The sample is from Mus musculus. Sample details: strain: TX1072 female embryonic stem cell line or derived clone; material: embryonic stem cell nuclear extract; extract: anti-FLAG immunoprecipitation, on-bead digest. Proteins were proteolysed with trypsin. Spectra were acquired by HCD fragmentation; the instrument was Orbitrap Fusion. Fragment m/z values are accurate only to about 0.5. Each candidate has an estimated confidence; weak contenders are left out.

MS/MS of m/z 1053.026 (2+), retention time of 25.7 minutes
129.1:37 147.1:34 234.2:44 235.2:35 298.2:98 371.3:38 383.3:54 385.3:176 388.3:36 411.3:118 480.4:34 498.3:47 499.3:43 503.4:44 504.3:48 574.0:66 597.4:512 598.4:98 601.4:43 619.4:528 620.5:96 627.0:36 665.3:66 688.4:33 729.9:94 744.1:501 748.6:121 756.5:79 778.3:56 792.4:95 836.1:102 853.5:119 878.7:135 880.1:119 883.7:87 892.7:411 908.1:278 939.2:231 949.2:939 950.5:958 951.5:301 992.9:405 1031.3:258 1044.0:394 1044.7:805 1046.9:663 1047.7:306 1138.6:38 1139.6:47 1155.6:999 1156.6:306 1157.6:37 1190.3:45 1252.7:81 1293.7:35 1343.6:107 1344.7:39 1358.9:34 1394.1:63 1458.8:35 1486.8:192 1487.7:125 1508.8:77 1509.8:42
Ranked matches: {"VERPDSQTNKPPHPSLLSC": "99%"}
Mods: none | Formula: C89H145N27O30S | Calculated mass: 2104.0371 Da | Explained intensity: 66% | Cleavages seen: 13 of 18 | Residues whose order the peaks leave open: V1-E2, P4-D5, S6-Q7, T8-K10
Labelled peaks:
385.3 b3
504.3 y5-18
597.4 b5
598.4 b5 iso1
601.4 y6-18
619.4 y6
620.5 y6 iso1
627.0 b11^2+
744.1 b13^2+
756.5 y7
792.4 b14^2+
836.1 b15^2+
853.5 y8
892.7 b16^2+
939.2 y17^2+
949.2 b17^2+
950.5 y9
951.5 y9 iso1
992.9 b18^2+
1044.0 precursor-18^2+
1138.6 b10-17
1155.6 b10
1156.6 b10 iso1
1252.7 b11
1293.7 y12
1458.8 a13
1486.8 b13
1487.7 b13 iso1
1508.8 y14
1509.8 y14 iso1